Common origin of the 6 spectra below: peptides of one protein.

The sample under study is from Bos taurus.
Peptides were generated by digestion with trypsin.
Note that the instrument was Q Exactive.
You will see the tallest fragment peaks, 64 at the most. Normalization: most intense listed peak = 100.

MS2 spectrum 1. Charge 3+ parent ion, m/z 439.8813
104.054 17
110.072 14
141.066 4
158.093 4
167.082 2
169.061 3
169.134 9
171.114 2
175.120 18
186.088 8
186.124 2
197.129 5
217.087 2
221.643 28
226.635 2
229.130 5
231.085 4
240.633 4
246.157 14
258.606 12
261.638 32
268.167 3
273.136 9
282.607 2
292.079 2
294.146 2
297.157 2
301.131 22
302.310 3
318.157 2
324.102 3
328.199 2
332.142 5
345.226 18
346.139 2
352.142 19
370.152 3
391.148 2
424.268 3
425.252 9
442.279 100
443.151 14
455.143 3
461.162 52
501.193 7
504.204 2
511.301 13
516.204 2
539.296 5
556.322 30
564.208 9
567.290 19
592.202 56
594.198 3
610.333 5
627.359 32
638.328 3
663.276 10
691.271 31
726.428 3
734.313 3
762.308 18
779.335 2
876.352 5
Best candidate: HYC(+57.02)MVANPVAR, high, 99%
Identified fragments: 104.054 (Imm-M) | 110.072 (Imm-H) | 158.093 (y1-NH3) | 169.134 (int(PV-CO)) | 171.114 (int(VA)) | 175.120 (y1) | 186.088 (int(AN)) | 197.129 (int(PV)) | 221.643 (y4 2+) | 229.130 (y2-NH3) | 231.085 (b3 2+) | 246.157 (y2) | 268.167 (int(PVA)) | 273.136 (a2) | 292.079 (int(C(+57.02)M)) | 301.131 (b2) | 324.102 (int(YC(+57.02))) | 328.199 (y3-NH3) | 345.226 (y3) | 346.139 (b5 2+) | 391.148 (int(C(+57.02)MV)) | 424.268 (y4-H2O) | 425.252 (y4-NH3) | 442.279 (y4) | 443.151 (b3-H2O) | 455.143 (int(YC(+57.02)M)) | 461.162 (b3) | 539.296 (y5-NH3) | 556.322 (y5) | 564.208 (a4) | 592.202 (b4) | 610.333 (y6-NH3) | 627.359 (y6) | 663.276 (a5) | 691.271 (b5) | 726.428 (y7) | 734.313 (a6) | 762.308 (b6) | 876.352 (b7)

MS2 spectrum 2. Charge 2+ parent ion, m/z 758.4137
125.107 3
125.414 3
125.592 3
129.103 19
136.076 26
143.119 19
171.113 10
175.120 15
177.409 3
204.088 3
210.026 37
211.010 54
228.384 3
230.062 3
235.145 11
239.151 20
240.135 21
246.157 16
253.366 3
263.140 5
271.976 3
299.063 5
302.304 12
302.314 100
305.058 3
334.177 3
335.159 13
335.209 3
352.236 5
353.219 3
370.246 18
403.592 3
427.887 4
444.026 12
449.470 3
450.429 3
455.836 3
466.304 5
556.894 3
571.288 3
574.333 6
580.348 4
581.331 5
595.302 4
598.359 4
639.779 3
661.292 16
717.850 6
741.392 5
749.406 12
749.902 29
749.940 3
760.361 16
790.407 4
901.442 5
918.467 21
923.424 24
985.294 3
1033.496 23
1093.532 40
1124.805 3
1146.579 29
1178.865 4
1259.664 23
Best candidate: QKILDQSEAEKAR, high, 99%
Identified fragments: 175.120 (y1) | 239.151 (b2-H2O) | 240.135 (b2-NH3) | 246.157 (y2) | 352.236 (b3-H2O) | 353.219 (b3-NH3) | 370.246 (b3) | 466.304 (b4-NH3) | 574.333 (y5) | 580.348 (b5-H2O) | 581.331 (b5-NH3) | 598.359 (b5) | 749.406 (p-H2O 2+) | 749.902 (p-NH3 2+) | 790.407 (y7) | 901.442 (y8-NH3) | 918.467 (y8) | 1033.496 (y9) | 1146.579 (y10) | 1259.664 (y11)

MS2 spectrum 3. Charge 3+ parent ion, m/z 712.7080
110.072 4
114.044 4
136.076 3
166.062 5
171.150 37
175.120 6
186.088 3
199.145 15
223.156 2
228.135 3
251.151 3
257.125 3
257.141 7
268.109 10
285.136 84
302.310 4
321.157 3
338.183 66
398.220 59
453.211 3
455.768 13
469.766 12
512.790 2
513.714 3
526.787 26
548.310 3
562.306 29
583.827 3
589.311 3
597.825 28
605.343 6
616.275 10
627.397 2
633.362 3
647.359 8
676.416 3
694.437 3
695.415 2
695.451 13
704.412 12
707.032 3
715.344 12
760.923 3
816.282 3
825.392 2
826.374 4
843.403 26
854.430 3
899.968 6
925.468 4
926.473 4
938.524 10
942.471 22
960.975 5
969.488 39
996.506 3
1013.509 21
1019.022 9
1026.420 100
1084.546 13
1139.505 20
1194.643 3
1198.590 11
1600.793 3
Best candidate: VVSYRVPHNAAVQVYDYR, high, 99%
Identified fragments: 110.072 (Imm-H) | 136.076 (Imm-Y) | 171.150 (a2) | 175.120 (y1) | 186.088 (int(NA)) | 199.145 (b2) | 228.135 (int(VQ)) | 257.125 (int(NAA)) | 321.157 (y2-NH3) | 338.183 (y2) | 453.211 (y3) | 469.766 (b8 2+) | 526.787 (b9 2+) | 562.306 (b10 2+) | 589.311 (b11-NH3 2+) | 597.825 (b11 2+) | 605.343 (b5) | 616.275 (y4) | 647.359 (b12 2+) | 676.416 (a6) | 704.412 (b6) | 707.032 (p-NH3 3+) | 715.344 (y5) | 760.923 (b14 2+) | 825.392 (y6-H2O) | 826.374 (y6-NH3) | 843.403 (y6) | 899.968 (b16 2+) | 938.524 (b8) | 942.471 (y7) | 960.975 (y16-NH3 2+) | 969.488 (y16 2+) | 1013.509 (y8) | 1019.022 (y17 2+) | 1084.546 (y9) | 1194.643 (b11) | 1198.590 (y10)

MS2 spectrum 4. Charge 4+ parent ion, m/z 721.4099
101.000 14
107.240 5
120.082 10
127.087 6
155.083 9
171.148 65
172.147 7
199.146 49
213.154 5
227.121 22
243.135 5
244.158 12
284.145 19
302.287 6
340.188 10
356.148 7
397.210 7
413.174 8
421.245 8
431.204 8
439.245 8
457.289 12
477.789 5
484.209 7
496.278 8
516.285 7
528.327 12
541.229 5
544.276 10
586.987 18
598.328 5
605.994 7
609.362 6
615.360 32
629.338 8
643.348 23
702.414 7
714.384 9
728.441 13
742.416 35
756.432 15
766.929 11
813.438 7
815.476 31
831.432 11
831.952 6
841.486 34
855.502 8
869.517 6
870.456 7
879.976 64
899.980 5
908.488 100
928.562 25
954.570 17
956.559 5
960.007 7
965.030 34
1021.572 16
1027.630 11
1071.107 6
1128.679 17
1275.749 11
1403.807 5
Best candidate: VVFGPELVLLGPEEQFTVLSLSAGRPK, high, 99%
Identified fragments: 120.082 (Imm-F) | 127.087 (int(GP-CO)) | 155.083 (int(GP)) | 171.148 (a2) | 199.146 (b2) | 243.135 (int(EL)) | 340.188 (int(PEL)) | 356.148 (int(PEE)) | 397.210 (int(GPEL)) | 457.289 (y4) | 484.209 (int(PEEQ)) | 528.327 (y5) | 586.987 (y16 3+) | 598.328 (y6-NH3) | 605.994 (y17 3+) | 615.360 (y6) | 629.338 (b6) | 702.414 (y13 2+) | 728.441 (y7) | 742.416 (b7) | 766.929 (y14 2+) | 815.476 (y8) | 841.486 (b8) | 879.976 (y16 2+) | 899.980 (y17-NH3 2+) | 908.488 (y17 2+) | 928.562 (y9) | 954.570 (b9) | 965.030 (y18 2+) | 1021.572 (y19 2+) | 1027.630 (y10) | 1071.107 (y20 2+) | 1128.679 (y11) | 1275.749 (y12) | 1403.807 (y13)

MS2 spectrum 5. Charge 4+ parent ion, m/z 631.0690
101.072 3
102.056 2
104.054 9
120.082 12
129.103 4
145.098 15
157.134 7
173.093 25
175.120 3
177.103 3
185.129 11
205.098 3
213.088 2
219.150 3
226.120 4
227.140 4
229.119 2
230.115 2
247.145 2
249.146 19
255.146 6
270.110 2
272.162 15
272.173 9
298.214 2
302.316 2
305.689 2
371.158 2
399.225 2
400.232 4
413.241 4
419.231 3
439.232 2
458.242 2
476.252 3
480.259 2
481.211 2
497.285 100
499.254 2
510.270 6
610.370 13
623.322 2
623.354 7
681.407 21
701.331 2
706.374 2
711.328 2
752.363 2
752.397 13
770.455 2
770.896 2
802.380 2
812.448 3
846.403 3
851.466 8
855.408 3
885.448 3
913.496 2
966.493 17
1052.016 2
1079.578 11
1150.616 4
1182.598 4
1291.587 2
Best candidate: TAVFGFETQETKGPDTMALPQPR, high, 99%
Identified fragments: 101.072 (Imm-Q) | 102.056 (Imm-E) | 104.054 (Imm-M) | 120.082 (Imm-F) | 145.098 (a2) | 157.134 (int(AL-CO)) | 173.093 (b2) | 175.120 (y1) | 177.103 (int(FG-CO)) | 185.129 (int(AL)) | 205.098 (int(FG)) | 213.088 (int(PD)) | 219.150 (int(VF-CO)) | 226.120 (int(PQ)) | 230.115 (int(TQ)) | 247.145 (int(VF)) | 249.146 (y4 2+) | 255.146 (y2-NH3) | 270.110 (int(GPD)) | 272.162 (b3) | 272.173 (y2) | 305.689 (y5 2+) | 371.158 (int(GPDT)) | 400.232 (y3) | 419.231 (b4) | 458.242 (b5-H2O) | 476.252 (b5) | 480.259 (y4-NH3) | 481.211 (int(FGFE)) | 497.285 (y4) | 610.370 (y5) | 623.322 (b6) | 681.407 (y6) | 706.374 (y13 2+) | 752.363 (b7) | 770.896 (y14 2+) | 812.448 (y7) | 846.403 (b16-H2O 2+) | 855.408 (b16 2+) | 885.448 (y16 2+) | 913.496 (y8) | 1052.016 (y19 2+) | 1182.598 (y11)

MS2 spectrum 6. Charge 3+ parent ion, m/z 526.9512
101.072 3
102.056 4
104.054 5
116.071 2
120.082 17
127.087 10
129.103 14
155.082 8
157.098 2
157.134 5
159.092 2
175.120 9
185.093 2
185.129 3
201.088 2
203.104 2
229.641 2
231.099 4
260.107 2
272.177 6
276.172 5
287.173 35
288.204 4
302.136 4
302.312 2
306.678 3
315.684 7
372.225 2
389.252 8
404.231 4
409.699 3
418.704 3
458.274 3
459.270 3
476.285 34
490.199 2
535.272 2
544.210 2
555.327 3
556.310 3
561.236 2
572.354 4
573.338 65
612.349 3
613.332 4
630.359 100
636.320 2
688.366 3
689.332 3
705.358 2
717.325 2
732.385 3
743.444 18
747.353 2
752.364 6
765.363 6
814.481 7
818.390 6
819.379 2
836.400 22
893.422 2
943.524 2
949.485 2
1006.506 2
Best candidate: FKQMTEALGPSTIR, high, 98%
Identified fragments: 101.072 (Imm-Q) | 102.056 (Imm-E) | 104.054 (Imm-M) | 120.082 (Imm-F) | 127.087 (int(GP-CO)) | 155.082 (int(GP)) | 157.098 (int(PS-CO)) | 157.134 (int(AL-CO)) | 175.120 (y1) | 185.093 (int(PS)) | 185.129 (int(AL)) | 201.088 (int(EA)) | 203.104 (int(TE-CO)) | 229.641 (y4-H2O 2+) | 231.099 (int(TE)) | 260.107 (int(QM)) | 276.172 (b2) | 287.173 (y5 2+) | 288.204 (y2) | 302.136 (int(TEA)) | 306.678 (y6-H2O 2+) | 315.684 (y6 2+) | 372.225 (y7 2+) | 389.252 (y3) | 404.231 (b3) | 409.699 (b7-H2O 2+) | 418.704 (b7 2+) | 458.274 (y4-H2O) | 476.285 (y4) | 490.199 (int(QMTE)) | 535.272 (b4) | 555.327 (y5-H2O) | 556.310 (y5-NH3) | 573.338 (y5) | 612.349 (y6-H2O) | 613.332 (y6-NH3) | 630.359 (y6) | 636.320 (b5) | 743.444 (y7) | 747.353 (b6-H2O) | 765.363 (b6) | 814.481 (y8) | 818.390 (b7-H2O) | 819.379 (b7-NH3) | 836.400 (b7) | 943.524 (y9) | 949.485 (b8) | 1006.506 (b9)

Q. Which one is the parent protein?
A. Major vault protein (MVP, Q3SYU9).

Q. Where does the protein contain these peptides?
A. HYCMVANPVAR (57-67), VVSYRVPHNAAVQVYDYR (457-474), VVFGPELVLLGPEEQFTVLSLSAGRPK (480-506), TAVFGFETQETKGPDTMALPQPR (601-623), QKILDQSEAEKAR (691-703), FKQMTEALGPSTIR (795-808).

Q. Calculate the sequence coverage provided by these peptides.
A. Coverage 12% (106/890 residues).